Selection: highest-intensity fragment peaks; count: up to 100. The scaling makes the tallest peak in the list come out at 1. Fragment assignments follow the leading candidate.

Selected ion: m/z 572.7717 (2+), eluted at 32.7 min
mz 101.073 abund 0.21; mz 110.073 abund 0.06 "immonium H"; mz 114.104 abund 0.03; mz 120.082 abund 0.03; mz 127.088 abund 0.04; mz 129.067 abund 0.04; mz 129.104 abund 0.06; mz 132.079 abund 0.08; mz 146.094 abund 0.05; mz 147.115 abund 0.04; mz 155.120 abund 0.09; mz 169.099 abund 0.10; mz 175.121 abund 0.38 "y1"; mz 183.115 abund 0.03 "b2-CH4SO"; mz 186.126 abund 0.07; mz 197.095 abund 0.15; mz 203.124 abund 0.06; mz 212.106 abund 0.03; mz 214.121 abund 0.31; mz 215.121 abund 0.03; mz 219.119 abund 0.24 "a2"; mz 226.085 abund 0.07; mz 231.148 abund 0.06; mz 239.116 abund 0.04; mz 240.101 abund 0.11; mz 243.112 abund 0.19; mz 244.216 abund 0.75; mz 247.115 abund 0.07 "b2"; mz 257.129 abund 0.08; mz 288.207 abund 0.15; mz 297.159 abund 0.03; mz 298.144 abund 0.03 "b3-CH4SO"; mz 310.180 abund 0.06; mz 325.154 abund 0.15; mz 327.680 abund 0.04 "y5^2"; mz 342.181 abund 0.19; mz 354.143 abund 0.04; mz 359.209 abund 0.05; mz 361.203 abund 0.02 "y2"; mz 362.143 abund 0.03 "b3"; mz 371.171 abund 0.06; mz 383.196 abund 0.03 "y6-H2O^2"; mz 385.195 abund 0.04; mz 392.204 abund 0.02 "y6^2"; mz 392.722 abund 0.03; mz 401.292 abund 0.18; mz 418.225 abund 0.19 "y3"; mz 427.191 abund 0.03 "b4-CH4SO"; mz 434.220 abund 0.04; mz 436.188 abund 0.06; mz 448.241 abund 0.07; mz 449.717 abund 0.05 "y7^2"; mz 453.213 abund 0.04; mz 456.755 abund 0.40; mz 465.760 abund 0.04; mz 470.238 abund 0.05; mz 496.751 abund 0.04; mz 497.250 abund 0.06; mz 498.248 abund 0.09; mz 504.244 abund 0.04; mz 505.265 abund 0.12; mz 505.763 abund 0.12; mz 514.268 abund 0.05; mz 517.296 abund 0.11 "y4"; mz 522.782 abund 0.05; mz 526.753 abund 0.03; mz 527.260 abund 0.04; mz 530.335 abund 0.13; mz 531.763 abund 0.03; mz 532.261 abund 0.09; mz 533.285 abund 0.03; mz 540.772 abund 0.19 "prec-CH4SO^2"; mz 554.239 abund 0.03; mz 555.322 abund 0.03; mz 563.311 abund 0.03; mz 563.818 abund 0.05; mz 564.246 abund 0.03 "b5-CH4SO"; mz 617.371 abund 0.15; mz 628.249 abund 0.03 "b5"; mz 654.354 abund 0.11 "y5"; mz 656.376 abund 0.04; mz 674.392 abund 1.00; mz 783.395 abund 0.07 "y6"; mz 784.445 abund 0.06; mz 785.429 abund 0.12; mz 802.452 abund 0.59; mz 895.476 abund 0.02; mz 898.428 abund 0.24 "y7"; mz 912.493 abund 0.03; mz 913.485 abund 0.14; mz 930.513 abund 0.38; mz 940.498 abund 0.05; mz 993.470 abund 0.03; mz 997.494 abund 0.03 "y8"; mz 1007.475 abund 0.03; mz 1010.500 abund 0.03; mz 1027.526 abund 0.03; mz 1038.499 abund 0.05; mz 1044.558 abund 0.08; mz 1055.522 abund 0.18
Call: M(ox)VDEHVGWR (almost certain, 99%)
Molecular formula: C49H73N15O15S
Calculated mass: 1143.5131 Da
Error: +13.7 ppm
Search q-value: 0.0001
Species: Carnobacterium maltaromaticum
Neutral mass: 1143.529 Da
Order not fixed by the main ion series: none
Probable co-eluting peptide: VNQQGSELIR (2+), giving b2 214.12, y2 288.21, b3 342.18, y3 401.29, b4 470.24, b5 527.26, y4 530.34, y5 617.37, y6 674.39, y7 802.45, y8 930.51, y9 1044.56

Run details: Conditions of this sample: material: bacterial cells; medium: meat simulation medium; time: exponential growth phase. Proteins were subjected to digestion with trypsin. The mass spectrometer used was Q Exactive HF-X, with HCD as the fragmentation method.